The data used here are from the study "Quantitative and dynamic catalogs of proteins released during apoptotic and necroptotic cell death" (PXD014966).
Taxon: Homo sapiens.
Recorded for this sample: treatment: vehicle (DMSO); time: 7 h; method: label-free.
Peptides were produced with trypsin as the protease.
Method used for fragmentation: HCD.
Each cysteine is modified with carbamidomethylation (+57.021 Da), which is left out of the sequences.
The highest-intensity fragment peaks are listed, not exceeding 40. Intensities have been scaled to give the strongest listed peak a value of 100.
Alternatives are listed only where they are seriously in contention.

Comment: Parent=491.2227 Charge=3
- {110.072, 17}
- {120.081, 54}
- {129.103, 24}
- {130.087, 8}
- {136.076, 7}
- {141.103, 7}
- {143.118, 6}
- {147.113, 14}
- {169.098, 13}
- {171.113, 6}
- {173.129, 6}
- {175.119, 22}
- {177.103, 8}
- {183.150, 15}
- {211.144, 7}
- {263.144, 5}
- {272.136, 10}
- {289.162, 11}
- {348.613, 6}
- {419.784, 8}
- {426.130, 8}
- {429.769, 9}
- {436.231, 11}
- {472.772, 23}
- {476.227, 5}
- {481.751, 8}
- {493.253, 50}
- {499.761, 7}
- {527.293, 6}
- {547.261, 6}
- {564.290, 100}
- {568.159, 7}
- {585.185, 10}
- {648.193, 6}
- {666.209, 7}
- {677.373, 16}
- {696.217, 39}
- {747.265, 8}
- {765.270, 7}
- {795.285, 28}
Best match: GAVSAEQVIAGFNR with an iron(III) ion in place of three protons (+52.911 Da); the site is not settled
Match confidence: fairly confident
Protein's organism: Homo sapiens
Measured neutral mass: 1470.646 Da
Annotation:
ion	m/z
imm(F)	120.081
internal AV-CO	143.118
internal AV	171.113
y1	175.119
y2-NH3	272.136
y2	289.162
y3	436.231
y4-NH3	476.227
y4	493.253
y5-NH3	547.261
y5	564.290
b6	568.159
y6	677.373
b7	696.217
b8	795.285